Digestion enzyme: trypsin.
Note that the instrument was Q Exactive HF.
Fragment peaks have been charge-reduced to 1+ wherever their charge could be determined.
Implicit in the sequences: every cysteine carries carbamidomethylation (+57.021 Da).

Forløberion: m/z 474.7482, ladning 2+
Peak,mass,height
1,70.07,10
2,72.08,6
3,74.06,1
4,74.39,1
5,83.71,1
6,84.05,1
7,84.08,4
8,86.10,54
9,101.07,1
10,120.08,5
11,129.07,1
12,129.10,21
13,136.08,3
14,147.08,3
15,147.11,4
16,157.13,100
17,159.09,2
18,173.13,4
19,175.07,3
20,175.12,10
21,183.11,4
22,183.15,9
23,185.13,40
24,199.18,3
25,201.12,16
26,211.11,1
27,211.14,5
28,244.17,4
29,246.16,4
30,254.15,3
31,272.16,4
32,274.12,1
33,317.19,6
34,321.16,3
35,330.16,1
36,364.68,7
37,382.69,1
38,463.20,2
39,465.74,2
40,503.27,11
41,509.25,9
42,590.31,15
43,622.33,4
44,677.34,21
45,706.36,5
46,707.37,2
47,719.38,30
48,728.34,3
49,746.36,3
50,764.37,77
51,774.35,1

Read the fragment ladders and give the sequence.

Taking the precursor at m/z 474.7482 with its charge of 2+, we get a neutral mass of 947.482 Da.

Take water plus a proton (19.018) as the start and read the y series from the C-terminus:
y1 175.12: +156.10 = R
y2 246.16: +71.04 = A
y3 317.19: +71.03 = A
y4 503.27: +186.08 = W
y5 590.31: +87.04 = S
y6 677.34: +87.03 = S
y7 764.37: +87.03 = S
Beyond the last y ion, up to the whole peptide (MH+): 184.12 = a gap that could be A + L/I

b series read N-terminus first; origin at a proton (1.007):
b2 185.13: +184.12 = a gap that could be A + L/I
b3 272.16: +87.03 = S

Putting the steps together: [184.12 Da]SSSWAAR. This is not a full sequence.

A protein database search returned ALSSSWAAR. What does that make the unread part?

184.12: AL, 184.121 by calculation
The whole peptide comes to 947.482 Da, against 947.482 measured.

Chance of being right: 99%
Peaks accounted for: 175.12 -> y1, 246.16 -> y2, 317.19 -> y3, 503.27 -> y4, 590.31 -> y5, 677.34 -> y6, 764.37 -> y7, 382.69 -> y7²⁺, 185.13 -> b2, 272.16 -> b3, 330.16 -> y6-H2O²⁺, 746.36 -> y7-H2O, 254.15 -> b3-H2O, 157.13 -> a2, 244.17 -> a3, 465.74 -> precursor-H2O²⁺, 147.08 -> internal SS-CO, 173.13 -> internal LS-CO, 175.07 -> internal SS, 183.11 -> internal LS-H2O, 201.12 -> internal LS, 274.12 -> internal SW, 86.10 -> Imm-L/I, 159.09 -> Imm-W